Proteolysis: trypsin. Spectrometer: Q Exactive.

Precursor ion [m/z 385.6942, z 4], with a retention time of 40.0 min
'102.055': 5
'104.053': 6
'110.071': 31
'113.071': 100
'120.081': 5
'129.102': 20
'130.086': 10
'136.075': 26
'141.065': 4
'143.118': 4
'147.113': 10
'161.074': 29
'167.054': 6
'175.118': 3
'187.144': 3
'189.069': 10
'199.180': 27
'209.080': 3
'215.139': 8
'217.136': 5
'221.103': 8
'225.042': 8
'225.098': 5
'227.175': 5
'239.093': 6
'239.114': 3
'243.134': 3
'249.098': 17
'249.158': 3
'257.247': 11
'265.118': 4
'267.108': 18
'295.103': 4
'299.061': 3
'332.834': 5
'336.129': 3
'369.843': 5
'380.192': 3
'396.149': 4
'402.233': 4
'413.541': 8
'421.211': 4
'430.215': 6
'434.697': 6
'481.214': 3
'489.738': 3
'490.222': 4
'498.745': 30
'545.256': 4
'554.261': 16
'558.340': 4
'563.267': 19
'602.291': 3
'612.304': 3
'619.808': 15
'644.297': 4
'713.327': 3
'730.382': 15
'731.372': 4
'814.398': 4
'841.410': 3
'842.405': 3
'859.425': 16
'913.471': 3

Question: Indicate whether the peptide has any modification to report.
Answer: No, none to report.

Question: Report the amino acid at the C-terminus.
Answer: Residue: lysine (K).

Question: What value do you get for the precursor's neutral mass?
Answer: First m/z − 1.00728, then × 4: 1538.748 Da.

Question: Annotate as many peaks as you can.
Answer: 147.113 (y1 +K), 402.233 (y4 +PAS), 558.340 (y5 +R), 730.382 (y7 +GD), 859.425 (y8 +E), 430.215 (y8++), 498.745 (y9++ +H), 332.834 (y9+++), 563.267 (y10++ +E), 619.808 (y11++ +I), 413.541 (y11+++), 189.069 (b2 +GM), 129.102 (y1-H2O), 130.086 (y1-NH3), 841.410 (y8-H2O), 842.405 (y8-NH3), 421.211 (y8-H2O++), 489.738 (y9-H2O++), 554.261 (y10-H2O++), 161.074 (a2), 380.192 (int(IEH)), 396.149 (int(EHE)), 102.055 (imm E), 104.053 (imm M), 110.071 (imm H)

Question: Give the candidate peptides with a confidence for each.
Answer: GMIIEHEGDRPASK
Match probability: 0.99

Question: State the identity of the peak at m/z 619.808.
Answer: That's y11++ at m/z 619.808, in other words the last 11 residues (IEHEGDRPASK), charge 2+.

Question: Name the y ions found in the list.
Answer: y1, y4, y5, y7, y8, y9, y10 and y11.

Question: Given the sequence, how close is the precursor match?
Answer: That is an error of -2.2 ppm, since the calculated m/z is 385.6951.